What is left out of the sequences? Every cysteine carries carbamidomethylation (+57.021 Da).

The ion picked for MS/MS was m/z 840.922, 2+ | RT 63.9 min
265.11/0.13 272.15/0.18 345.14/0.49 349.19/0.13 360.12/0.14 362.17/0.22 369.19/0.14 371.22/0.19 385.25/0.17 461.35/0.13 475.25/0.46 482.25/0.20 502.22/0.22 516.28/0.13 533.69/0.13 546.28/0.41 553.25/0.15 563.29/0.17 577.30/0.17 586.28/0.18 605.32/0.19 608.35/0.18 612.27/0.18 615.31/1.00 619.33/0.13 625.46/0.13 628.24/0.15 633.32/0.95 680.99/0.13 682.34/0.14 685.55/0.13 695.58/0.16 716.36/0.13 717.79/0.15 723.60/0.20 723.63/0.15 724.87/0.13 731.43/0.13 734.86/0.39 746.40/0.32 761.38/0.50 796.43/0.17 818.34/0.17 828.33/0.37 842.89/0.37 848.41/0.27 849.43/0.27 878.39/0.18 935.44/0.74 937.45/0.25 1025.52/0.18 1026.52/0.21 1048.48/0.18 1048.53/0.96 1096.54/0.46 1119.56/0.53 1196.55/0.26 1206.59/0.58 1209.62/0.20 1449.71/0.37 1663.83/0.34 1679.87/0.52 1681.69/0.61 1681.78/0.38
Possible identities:
1. DVFLSAISSGASSPNTK | 0.99
Modified residues: none | Chemical formula: C72H117N19O27 | Monoisotopic mass: 1679.8366 Da | Bond coverage: 9 of 16 | Protein match: Tudor domain-containing protein 7 (TDRD7, A6QLE1) | Position in protein: 847-863 | Neutral mass: 1679.829 Da
Fragment matches: y5 at 546.28; y8 +GAS at 761.38; y9 +S at 848.41; y10 +S at 935.44; y12 +AI at 1119.56; y13 +S at 1206.59; b3 +DVF at 362.17; b4 +L at 475.25; b6 +SA at 633.32; b7 +I at 746.40; b11 at 1048.53; y15-NH3 at 1449.71; y15-H2O 2+ at 724.87; b6-H2O at 615.31; a6 at 605.32

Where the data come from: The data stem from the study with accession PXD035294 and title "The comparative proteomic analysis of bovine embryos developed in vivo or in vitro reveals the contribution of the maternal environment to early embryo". Sample species: Bos taurus. The study compares the proteome of bovine embryos developed in vivo (recovered from superovulated, inseminated donors) with embryos produced in vitro, to assess the maternal contribution to early development. Pools of 4 grade-1 embryos at five stages (4-6 cell, 8-12 cell, morula, compact morula, blastocyst) were analysed by label-free quantitative nanoLC-MS/MS, with 3-4 pools per origin and stage. The sample: material: pool of 4 embryos; time: 8-12 cell stage. The digest was prepared with trypsin. Instrument | timsTOF.